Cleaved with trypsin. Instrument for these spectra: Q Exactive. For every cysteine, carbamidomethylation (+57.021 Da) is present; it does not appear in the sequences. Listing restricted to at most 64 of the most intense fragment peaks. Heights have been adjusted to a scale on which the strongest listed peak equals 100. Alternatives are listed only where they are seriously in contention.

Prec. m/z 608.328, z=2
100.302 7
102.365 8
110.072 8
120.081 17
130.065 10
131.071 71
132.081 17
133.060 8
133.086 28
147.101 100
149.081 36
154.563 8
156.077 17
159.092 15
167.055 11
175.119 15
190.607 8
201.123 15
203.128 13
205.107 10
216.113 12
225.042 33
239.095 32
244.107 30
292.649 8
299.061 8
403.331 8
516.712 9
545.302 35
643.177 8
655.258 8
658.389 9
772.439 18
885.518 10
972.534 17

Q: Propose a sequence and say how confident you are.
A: GWSLNLGELAR
Reliability: 99%

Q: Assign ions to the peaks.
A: 159.09 = immonium W, 175.12 = y1, 216.11 = a2, 244.11 = b2, 545.30 = y5, 658.39 = y6, 772.44 = y7, 885.52 = y8, 972.53 = y9

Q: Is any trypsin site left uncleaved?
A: None present.

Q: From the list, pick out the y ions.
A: y1, y5, y6, y7, y8 and y9.

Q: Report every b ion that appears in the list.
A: b2.

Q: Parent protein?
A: 6-phosphogluconate dehydrogenase, decarboxylating 1 (G6PGH1, Q9LI00), residues 353 to 363 (other genes whose proteins hold it: 2).